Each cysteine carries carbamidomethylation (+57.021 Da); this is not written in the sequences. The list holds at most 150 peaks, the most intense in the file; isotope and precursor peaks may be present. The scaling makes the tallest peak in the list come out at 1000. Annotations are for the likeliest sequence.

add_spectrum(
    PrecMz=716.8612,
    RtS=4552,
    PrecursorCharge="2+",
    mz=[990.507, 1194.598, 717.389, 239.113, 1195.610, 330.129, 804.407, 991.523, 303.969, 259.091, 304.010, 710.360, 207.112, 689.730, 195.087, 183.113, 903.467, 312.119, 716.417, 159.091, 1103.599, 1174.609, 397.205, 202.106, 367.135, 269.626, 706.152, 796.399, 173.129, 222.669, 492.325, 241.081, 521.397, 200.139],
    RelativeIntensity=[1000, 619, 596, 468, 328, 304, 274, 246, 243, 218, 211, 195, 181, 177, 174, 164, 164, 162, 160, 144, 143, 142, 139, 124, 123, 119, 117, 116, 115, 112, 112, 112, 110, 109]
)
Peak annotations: 241.081 b(2)-H2O; 259.091 b(2); 312.119 b(3)-H2O; 330.129 b(3); 804.407 y(7); 903.467 y(8); 990.507 y(9); 1103.599 y(10); 1174.609 y(11)
Assignment: EEAISVNDLLSDK - probable, 90%
Chemical formula: C60H101N15O25
Monoisotopic mass: 1431.7093 Da
Mass error: -1.0 ppm
Intensity explained: 33%
Protein: protein-arginine deiminase (padi2, A0A8M2BJD0)
Position in protein: 553-565
Taxon: Danio rerio
Order taken from the database: N7-K13

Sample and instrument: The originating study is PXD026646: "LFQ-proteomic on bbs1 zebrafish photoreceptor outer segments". Material from Danio rerio was analysed. Recorded for this sample: material: photoreceptor outer segments (retina); genotype: bbs1 knockout; time: adult, 5 months; extract: sucrose gradient enriched outer segments. The peptides come from proteins digested with trypsin. Fragment spectra were generated by HCD and measured on Q Exactive HF.